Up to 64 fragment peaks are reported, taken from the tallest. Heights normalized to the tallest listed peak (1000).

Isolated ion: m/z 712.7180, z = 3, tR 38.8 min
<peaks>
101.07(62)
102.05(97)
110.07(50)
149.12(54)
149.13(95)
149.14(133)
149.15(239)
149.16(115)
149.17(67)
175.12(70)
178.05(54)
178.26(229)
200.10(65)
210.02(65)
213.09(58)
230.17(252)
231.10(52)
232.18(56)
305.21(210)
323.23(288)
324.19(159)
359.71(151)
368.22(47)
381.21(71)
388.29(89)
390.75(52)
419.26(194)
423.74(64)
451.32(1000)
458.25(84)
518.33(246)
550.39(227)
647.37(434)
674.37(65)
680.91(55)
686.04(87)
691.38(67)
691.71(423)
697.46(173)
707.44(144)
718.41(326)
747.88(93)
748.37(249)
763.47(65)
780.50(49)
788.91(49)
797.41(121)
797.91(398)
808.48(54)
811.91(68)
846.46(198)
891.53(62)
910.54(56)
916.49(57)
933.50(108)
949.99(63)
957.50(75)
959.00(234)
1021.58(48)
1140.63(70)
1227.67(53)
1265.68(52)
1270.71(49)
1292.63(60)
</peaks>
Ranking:
- [+304.2071]-NVEAQSTEEM[+15.9949]FVK[+304.2071] (confidence 90%)
Modified residues: a TMTpro tag on the N-terminus, oxidation on M10 and a TMTpro tag on K13 | Monoisotopic mass: 2135.1066 Da | Backbone bonds with an ion: 10 of 12 | From protein: Leukocyte surface antigen CD47 (Cd47, Q61735) | Measured neutral mass: 2135.132 Da
Fragment annotation:
<peaks>
101.07(62) [Imm-Q]
102.05(97) [Imm-E]
110.07(50) [?]
149.12(54) [?]
149.13(95) [?]
149.14(133) [?]
149.15(239) [?]
149.16(115) [?]
149.17(67) [?]
175.12(70) [?]
178.05(54) [?]
178.26(229) [?]
200.10(65) [?]
210.02(65) [?]
213.09(58) [?]
230.17(252) [?]
231.10(52) [?]
232.18(56) [?]
305.21(210) [whole tag]
323.23(288) [?]
324.19(159) [?]
359.71(151) [?]
368.22(47) [?]
381.21(71) [?]
388.29(89) [?]
390.75(52) [?]
419.26(194) [b1]
423.74(64) [?]
451.32(1000) [y1]
458.25(84) [?]
518.33(246) [b2]
550.39(227) [y2]
647.37(434) [b3]
674.37(65) [?]
680.91(55) [?]
686.04(87) [?]
691.38(67) [prec-CH4SO³⁺]
691.71(423) [?]
697.46(173) [y3]
707.44(144) [?]
718.41(326) [b4]
747.88(93) [?]
748.37(249) [?]
763.47(65) [?]
780.50(49) [y4-CH4SO]
788.91(49) [?]
797.41(121) [?]
797.91(398) [?]
808.48(54) [?]
811.91(68) [?]
846.46(198) [b5]
891.53(62) [?]
910.54(56) [?]
916.49(57) [?]
933.50(108) [b6]
949.99(63) [?]
957.50(75) [?]
959.00(234) [?]
1021.58(48) [?]
1140.63(70) [?]
1227.67(53) [?]
1265.68(52) [?]
1270.71(49) [?]
1292.63(60) [b9]
</peaks>

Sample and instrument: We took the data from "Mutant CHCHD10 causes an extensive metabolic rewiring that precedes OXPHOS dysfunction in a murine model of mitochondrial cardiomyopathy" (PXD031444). The sample is from Mus musculus. Heart tissue was minced, homogenized and lysed in 9 M urea, 50 mM Tris pH 8 with phosphatase and protease inhibitors. LC-MS/MS was run on an Orbitrap Fusion Lumos. Sample conditions: material: heart. enzyme=trypsin. Setup: Orbitrap Fusion Lumos, HCD.